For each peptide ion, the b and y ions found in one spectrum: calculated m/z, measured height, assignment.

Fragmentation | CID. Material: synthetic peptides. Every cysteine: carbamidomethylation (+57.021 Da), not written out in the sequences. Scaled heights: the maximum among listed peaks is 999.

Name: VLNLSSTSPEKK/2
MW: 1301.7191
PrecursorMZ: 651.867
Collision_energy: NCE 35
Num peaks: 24
213.160 87 b2
275.208 173 y2
327.203 374 b3
345.195 24 y6^2
404.250 32 y3
432.227 140 y8^2
440.287 104 b4
488.769 109 y9^2
501.303 220 y4
527.319 205 b5
545.791 612 y10^2
588.335 434 y5
602.333 475 y11^2
689.383 278 y6
715.398 50 b7
776.415 702 y7
802.430 47 b8
863.447 999 y8
899.483 32 b9
976.531 324 y9
1028.526 237 b10
1090.574 400 y10
1156.621 224 b11
1203.658 18 y11

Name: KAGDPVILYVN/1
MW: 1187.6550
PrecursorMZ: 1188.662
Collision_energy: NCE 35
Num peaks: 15
372.188 22 b4
395.193 22 y3
469.241 3 b5
508.277 17 y4
568.309 65 b6
621.361 15 y5
681.393 184 b7
720.429 1 y6
794.477 291 b8
817.482 395 y7
932.509 3 y8
957.540 395 b9
989.530 12 y9
1056.609 999 b10
1060.567 17 y10

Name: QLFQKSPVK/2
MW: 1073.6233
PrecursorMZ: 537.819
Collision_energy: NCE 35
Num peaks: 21
242.150 149 b2
246.181 34 y2
323.190 10 b5^2
343.234 327 y3
343.713 327 y6^2
366.706 35 b6^2
389.218 265 b3
415.232 39 b7^2
417.248 315 y7^2
430.266 684 y4
464.766 199 b8^2
473.790 265 y8^2
517.277 182 b4
558.361 310 y5
645.372 154 b5
686.420 323 y6
732.404 139 b6
829.457 27 b7
833.488 999 y7
928.525 357 b8
946.572 88 y8

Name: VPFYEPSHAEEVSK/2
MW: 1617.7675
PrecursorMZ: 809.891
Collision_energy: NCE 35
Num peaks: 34
234.145 13 y2
333.213 35 y3
344.197 55 b3
400.201 2 y7^2
443.717 8 y8^2
462.256 49 y4
479.227 86 b8^2
492.243 49 y9^2
507.260 67 b4
579.267 19 b10^2
591.298 44 y5
636.303 273 b5
638.296 130 y11^2
643.788 206 b11^2
662.336 79 y6
693.322 52 b12^2
711.830 330 y12^2
733.356 23 b6
736.838 29 b13^2
760.357 849 y13^2
799.394 32 y7
820.388 7 b7
886.427 26 y8
957.446 38 b8
983.479 999 y9
1028.484 41 b9
1112.522 216 y10
1157.526 83 b10
1275.585 163 y11
1286.569 111 b11
1385.637 140 b12
1422.654 126 y12
1472.669 34 b13
1519.706 7 y13

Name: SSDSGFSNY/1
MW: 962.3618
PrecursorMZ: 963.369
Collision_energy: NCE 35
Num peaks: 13
290.098 21 b3
296.124 43 y2
377.130 55 b4
383.156 89 y3
434.152 43 b5
530.225 198 y4
581.220 796 b6
587.246 189 y5
668.252 560 b7
674.278 387 y6
782.295 999 b8
789.305 275 y7
876.337 23 y8

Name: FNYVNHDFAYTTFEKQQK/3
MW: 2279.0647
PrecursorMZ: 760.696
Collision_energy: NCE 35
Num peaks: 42
262.119 321 b2
275.171 25 y2
388.180 10 b6^2
403.230 36 y3
404.222 79 y6^2
425.182 276 b3
454.745 77 y7^2
505.269 144 y8^2
524.250 123 b4
531.325 193 y4
586.801 299 y9^2
622.320 177 y10^2
636.278 93 b10^2
638.293 116 b5
660.367 410 y5
737.325 78 b12^2
753.367 109 y12^2
775.352 14 b6
807.436 197 y6
810.859 5 b13^2
821.897 596 y13^2
875.381 116 b14^2
878.918 891 y14^2
890.379 102 b7
908.484 331 y7
928.452 999 y15^2
939.428 46 b15^2
1003.458 143 b16^2
1009.531 593 y8
1009.984 593 y16^2
1067.005 328 y17^2
1067.487 328 b17^2
1108.485 254 b9
1172.595 49 y9
1243.632 33 y10
1271.548 150 b10
1372.596 9 b11
1390.700 43 y11
1473.643 10 b12
1620.712 19 b13
1749.754 6 b14
1877.849 5 b15

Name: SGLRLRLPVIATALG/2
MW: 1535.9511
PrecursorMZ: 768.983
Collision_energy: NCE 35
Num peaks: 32
258.145 3 b3
260.160 21 y3
361.208 9 y4
398.761 14 b7^2
414.246 86 b4
432.245 38 y5
447.288 40 b8^2
496.822 121 b9^2
527.330 55 b5
545.329 234 y6
553.364 175 b10^2
562.364 4 y11^2
588.882 187 b11^2
639.406 409 b12^2
640.414 106 y12^2
674.925 999 b13^2
683.431 114 b6
696.956 140 y13^2
725.467 73 y14^2
731.467 705 b14^2
741.451 177 y8
796.515 45 b7
854.535 28 y9
893.568 25 b8
992.636 23 b9
1010.636 47 y10
1105.720 33 b10
1123.720 149 y11
1176.758 21 b11
1277.805 54 b12
1348.842 15 b13
1449.926 1 y14

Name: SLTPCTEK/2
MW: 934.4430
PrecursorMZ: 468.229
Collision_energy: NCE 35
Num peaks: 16
147.113 4 y1
201.123 319 b2
276.155 3 y2
302.171 369 b3
317.647 15 y5^2
368.171 258 y6^2
377.203 8 y3
399.224 1 b4
424.713 8 y7^2
537.234 8 y4
559.254 5 b5
634.286 802 y5
660.302 2 b6
735.334 999 y6
789.345 7 b7
848.418 1 y7

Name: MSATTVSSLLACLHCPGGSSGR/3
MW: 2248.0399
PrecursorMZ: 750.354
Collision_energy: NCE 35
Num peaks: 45
219.080 23 b2
232.117 3 y5^2
232.140 3 y2
290.117 14 b3
319.172 5 y3
389.169 13 y8^2
391.165 58 b4
406.204 18 y4
457.698 61 y9^2
463.226 10 y5
492.212 24 b5
514.241 47 y10^2
520.247 20 y6
591.281 58 b6
594.256 217 y11^2
617.300 125 y7
629.774 254 y12^2
678.313 106 b7
686.316 177 y13^2
736.865 36 b14^2
742.858 52 y14^2
765.345 26 b8
777.331 45 y8
786.375 254 y15^2
829.891 999 y16^2
865.407 27 b16^2
878.429 57 b9
879.425 599 y17^2
914.390 17 y9
922.429 29 b18^2
929.949 629 y18^2
965.945 12 b19^2
980.472 497 y19^2
991.513 57 b10
1009.461 15 b20^2
1015.991 671 y20^2
1027.474 8 y10
1059.507 506 y21^2
1062.550 17 b11
1187.504 6 y11
1222.581 4 b12
1258.542 4 y12
1335.665 6 b13
1371.626 4 y13
1632.754 3 b15

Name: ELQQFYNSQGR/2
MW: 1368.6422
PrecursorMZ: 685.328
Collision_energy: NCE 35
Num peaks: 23
232.140 136 y2
243.134 10 b2
360.199 124 y3
362.672 2 y6^2
371.193 61 b3
436.206 7 y7^2
447.231 449 y4
499.251 71 b4
500.236 64 y8^2
561.274 649 y5
564.265 400 y9^2
620.807 17 y10^2
646.320 232 b5
724.337 999 y6
809.383 137 b6
871.406 605 y7
923.426 82 b7
999.464 430 y8
1010.458 33 b8
1127.523 36 y9
1138.516 54 b9
1195.538 22 b10
1240.607 2 y10

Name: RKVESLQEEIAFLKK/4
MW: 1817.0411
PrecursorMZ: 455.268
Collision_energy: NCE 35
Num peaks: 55
130.102 10 y3^3
143.105 10 b2^2
147.113 37 y1
179.125 5 y4^3
192.640 1 b3^2
194.650 8 y3^2
200.787 15 b5^3
202.804 1 y5^3
257.161 29 b4^2
268.184 94 y4^2
275.208 41 y2
281.168 7 b7^3
283.513 1 y7^3
285.203 25 b2
303.702 219 y5^2
324.182 17 b8^3
326.527 10 y8^3
357.219 80 b6^2
360.244 227 y6^2
367.196 49 b9^3
369.213 14 y9^3
384.272 19 b3
388.292 159 y3
404.891 38 b10^3
421.248 171 b7^2
424.766 58 y7^2
428.570 27 b11^3
477.593 112 b12^3
478.933 15 y12^3
485.769 421 b8^2
489.287 28 y8^2
511.956 19 y13^3
513.314 53 b4
515.287 7 b13^3
535.360 572 y4
550.291 910 b9^2
553.316 45 y9^2
600.346 17 b5
606.397 999 y5
606.833 999 b10^2
609.858 39 y10^2
642.351 204 b11^2
653.374 97 y11^2
713.430 28 b6
715.886 52 b12^2
719.481 174 y6
767.430 5 y13^2
772.428 73 b13^2
831.477 5 y14^2
841.489 21 b7
848.524 22 y7
970.532 6 b8
977.567 16 y8
1099.574 5 b9
1105.625 1 y9

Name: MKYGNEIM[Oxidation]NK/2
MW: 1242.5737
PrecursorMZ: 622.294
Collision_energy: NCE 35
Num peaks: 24
260.143 187 b2
261.156 62 y2
325.663 2 y5^2
362.160 1 b6^2
408.191 86 y3
411.195 1 y7^2
418.702 1 b7^2
423.206 175 b3
480.228 30 b4
492.220 1 b8^2
492.726 10 y8^2
521.275 108 y4
549.241 11 b9^2
556.774 165 y9^2
594.270 37 b5
650.318 59 y5
723.313 47 b6
764.361 68 y6
821.382 372 y7
836.397 72 b7
983.432 65 b8
984.445 999 y8
1097.475 44 b9
1112.541 30 y9